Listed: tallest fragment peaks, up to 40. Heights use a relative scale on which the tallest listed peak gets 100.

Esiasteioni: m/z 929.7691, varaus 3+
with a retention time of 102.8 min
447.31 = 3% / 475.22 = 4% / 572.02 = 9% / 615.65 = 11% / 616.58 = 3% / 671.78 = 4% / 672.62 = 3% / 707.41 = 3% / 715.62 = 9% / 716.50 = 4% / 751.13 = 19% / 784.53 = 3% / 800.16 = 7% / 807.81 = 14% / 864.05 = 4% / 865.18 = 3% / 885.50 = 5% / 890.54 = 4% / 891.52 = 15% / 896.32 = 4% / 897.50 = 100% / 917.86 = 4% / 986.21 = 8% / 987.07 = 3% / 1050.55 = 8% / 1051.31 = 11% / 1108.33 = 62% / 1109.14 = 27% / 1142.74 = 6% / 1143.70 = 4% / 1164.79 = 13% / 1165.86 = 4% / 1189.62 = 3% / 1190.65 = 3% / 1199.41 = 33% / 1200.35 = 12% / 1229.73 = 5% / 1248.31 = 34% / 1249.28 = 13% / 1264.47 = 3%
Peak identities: b4-H3PO4 at 475.22; y9^2 at 572.02; y10^2 at 615.65; y11^2 at 671.78; y12^2 at 715.62; y13^2 at 751.13; y14^2 at 807.81; y15^2 at 864.05; p-H3PO4^3 at 897.50; y17^2 at 986.21; y18^2 at 1050.55; y19^2 at 1108.33; y9 at 1142.74; y9 13C at 1143.70; y20^2 at 1164.79; b10-H3PO4 at 1189.62; b10-H3PO4 13C at 1190.65; y21-H3PO4^2 at 1199.41; y10 at 1229.73; y21^2 at 1248.31
Hits:
1. YES(+79.97)IDEDELLASLSPEELKELER, probability 0.95
Modifications: phosphorylation on S3
Precursor error: +2.4 ppm
Backbone bonds with an ion: 12 of 22
Protein: Leiomodin-2 (Lmod2, Q3UHZ5)
Order taken from the database: Y1-E2, D7-E8, P15-R23

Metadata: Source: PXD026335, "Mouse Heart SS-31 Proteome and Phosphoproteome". The sample was obtained from Mus musculus. Sample conditions: material: heart; extract: phosphopeptide enrichment (Fe-IMAC); method: LTQ Orbitrap Velos, CID ion trap MS/MS. Digest: trypsin. The spectra were recorded with CID fragmentation. Fragments were measured at unit resolution, so match them within 0.5 m/z.